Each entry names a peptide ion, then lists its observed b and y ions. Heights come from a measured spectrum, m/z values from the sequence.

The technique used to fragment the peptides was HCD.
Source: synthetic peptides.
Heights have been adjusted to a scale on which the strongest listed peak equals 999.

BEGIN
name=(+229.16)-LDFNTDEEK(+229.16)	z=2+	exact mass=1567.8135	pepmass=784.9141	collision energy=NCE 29
343.254  250 b1,
376.276  500 y1,
458.281  999 b2,
505.318  250 y2,
634.361  999 y3,
935.467  999 b6,
1111.547  749 y7,
1193.552  250 b8,
1226.574  500 y8
END

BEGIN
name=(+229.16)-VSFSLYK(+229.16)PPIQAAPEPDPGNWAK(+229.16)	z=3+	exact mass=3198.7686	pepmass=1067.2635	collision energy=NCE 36
329.239  136 b1,
376.276  272 y1,
416.271  57 b2,
447.313  136 y2,
451.258  68 y6++,
557.298  57 y8++,
563.339  45 b3,
633.392  102 y3,
642.392  397 b7++,
650.371  79 b4,
670.346  23 y10++,
690.918  68 b8++,
705.864  23 y11++,
747.435  57 y4,
763.455  102 b5,
795.987  170 b10++,
860.016  329 b11++,
895.534  318 b12++,
901.509  999 y6,
926.518  125 b6,
931.053  307 b13++,
959.007  79 y16++,
1044.101  102 b15++,
1113.589  216 y8,
1137.636  23 y17++,
1150.141  91 b17++,
1283.776  272 b7,
1339.684  261 y10,
1410.721  45 y11,
1481.759  34 y12,
1719.025  23 b11
END

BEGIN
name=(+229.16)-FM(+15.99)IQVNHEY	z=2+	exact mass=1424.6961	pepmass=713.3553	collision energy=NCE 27
311.124  20 y2,
377.239  30 b1,
448.183  220 y3,
524.274  50 b2,
558.297  539 b7++,
562.226  120 y4,
622.818  999 b8++,
637.358  80 b3,
661.294  40 y5,
765.417  220 b4,
789.353  10 y6,
864.485  260 b5,
978.528  559 b6,
1115.587  50 b7
END

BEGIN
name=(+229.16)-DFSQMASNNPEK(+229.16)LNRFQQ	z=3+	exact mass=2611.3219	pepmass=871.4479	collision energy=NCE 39
147.076  110 y1,
275.135  40 y2,
289.656  20 y4++,
345.197  959 b1,
422.203  20 y3,
492.266  390 b2,
578.305  190 y4,
579.298  480 b3,
581.848  140 y7++,
692.347  160 y5,
694.896  240 y9++,
707.356  999 b4,
751.917  50 y10++,
805.432  160 y6,
838.397  460 b5,
852.455  40 y12++,
887.974  30 y13++,
904.456  40 b12++,
909.434  260 b6,
953.494  40 y14++,
996.466  140 b7,
1110.509  100 b8,
1134.573  20 y17++,
1162.689  80 y7,
1224.552  100 b9,
1291.732  40 y8,
1388.785  140 y9,
1774.940  20 y13
END